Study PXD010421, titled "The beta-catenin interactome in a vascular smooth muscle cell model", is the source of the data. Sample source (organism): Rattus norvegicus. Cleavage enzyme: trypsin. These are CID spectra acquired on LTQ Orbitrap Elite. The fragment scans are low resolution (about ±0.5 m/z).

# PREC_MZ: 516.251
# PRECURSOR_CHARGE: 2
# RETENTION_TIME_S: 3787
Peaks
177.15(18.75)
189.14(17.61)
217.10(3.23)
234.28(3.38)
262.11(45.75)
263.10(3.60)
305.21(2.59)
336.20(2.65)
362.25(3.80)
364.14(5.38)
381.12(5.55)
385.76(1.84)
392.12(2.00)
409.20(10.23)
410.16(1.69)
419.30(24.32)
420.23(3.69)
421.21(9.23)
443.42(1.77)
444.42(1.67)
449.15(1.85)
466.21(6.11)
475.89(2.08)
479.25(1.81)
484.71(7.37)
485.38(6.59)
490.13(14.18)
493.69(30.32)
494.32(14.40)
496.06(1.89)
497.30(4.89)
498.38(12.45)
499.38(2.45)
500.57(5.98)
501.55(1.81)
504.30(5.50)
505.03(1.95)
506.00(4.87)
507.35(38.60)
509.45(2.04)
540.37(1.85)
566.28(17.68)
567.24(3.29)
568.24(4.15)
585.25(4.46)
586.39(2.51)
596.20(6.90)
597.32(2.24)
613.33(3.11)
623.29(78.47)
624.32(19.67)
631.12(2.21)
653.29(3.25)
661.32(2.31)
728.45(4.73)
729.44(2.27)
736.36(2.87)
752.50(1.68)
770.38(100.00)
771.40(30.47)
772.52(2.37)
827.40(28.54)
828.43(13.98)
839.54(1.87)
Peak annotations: 305.21 = y3 | 362.25 = y4 | 419.30 = y5 | 566.28 = y6 | 623.29 = y7 | 770.38 = y8 | 827.40 = y9 | 262.11 = b2 | 409.20 = b3 | 466.21 = b4 | 613.33 = b5 | 177.15 = a1 | 381.12 = a3 | 585.25 = a5 | 507.35 = precursor-H2O 2+ | 410.16 = b3 isotope | 420.23 = y5 isotope | 567.24 = y6 isotope | 624.32 = y7 isotope | 771.40 = y8 isotope
Proposed sequence: (+57.02)-FGFGFGGTGK
Estimated probability: 70%
Not ruled out: none found